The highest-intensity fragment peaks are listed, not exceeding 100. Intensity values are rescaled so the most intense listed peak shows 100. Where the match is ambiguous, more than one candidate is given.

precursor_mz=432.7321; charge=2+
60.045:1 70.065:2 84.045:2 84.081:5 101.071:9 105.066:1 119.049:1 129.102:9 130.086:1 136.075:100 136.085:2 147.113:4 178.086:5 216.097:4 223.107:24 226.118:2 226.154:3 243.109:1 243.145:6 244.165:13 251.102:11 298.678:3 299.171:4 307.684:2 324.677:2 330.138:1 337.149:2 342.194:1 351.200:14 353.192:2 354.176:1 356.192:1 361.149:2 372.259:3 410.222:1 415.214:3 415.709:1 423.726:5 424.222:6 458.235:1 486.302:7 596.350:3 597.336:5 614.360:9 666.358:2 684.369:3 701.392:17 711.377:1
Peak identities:
m/z 60.045: immonium S
m/z 70.065: immonium P
m/z 84.045: immonium Q-NH3
m/z 84.081: immonium K-NH3
m/z 101.071: immonium Q
m/z 129.102: y1-H2O
m/z 130.086: y1-NH3
m/z 136.075: immonium Y
m/z 147.113: y1
m/z 216.097: internal SQ
m/z 223.107: a2
m/z 226.154: y2-H2O
m/z 243.109: internal QN
m/z 243.145: internal NK
m/z 244.165: y2
m/z 251.102: b2
m/z 299.171: y5-NH3++
m/z 307.684: y5++
m/z 330.138: internal SQN
m/z 342.194: y6-H2O++
m/z 351.200: y6++
m/z 361.149: b3-H2O
m/z 372.259: y3
m/z 423.726: prec-H2O++
m/z 424.222: prec-NH3++
m/z 458.235: internal SQNK
m/z 486.302: y4
m/z 597.336: y5-NH3
m/z 614.360: y5
m/z 684.369: y6-NH3
m/z 701.392: y6
Peptide matches:
#1 YSQNKPK [confident, 99%]
PTMs: none
Mass error: -0.5 ppm
Backbone bonds with an ion: 6 of 6
Precursor neutral mass: 863.450 Da
Stretches of unproven order: none

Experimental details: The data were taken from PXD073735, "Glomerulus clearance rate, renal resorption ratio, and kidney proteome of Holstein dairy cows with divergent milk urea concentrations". The sample comes from Bos taurus. Experimental condition: strain: German Holstein; material: kidney cortex and medulla; medium: total mixed ration, 15% crude protein. Peptides were produced with trypsin as the protease. Measurements were performed with Q Exactive HF as the instrument.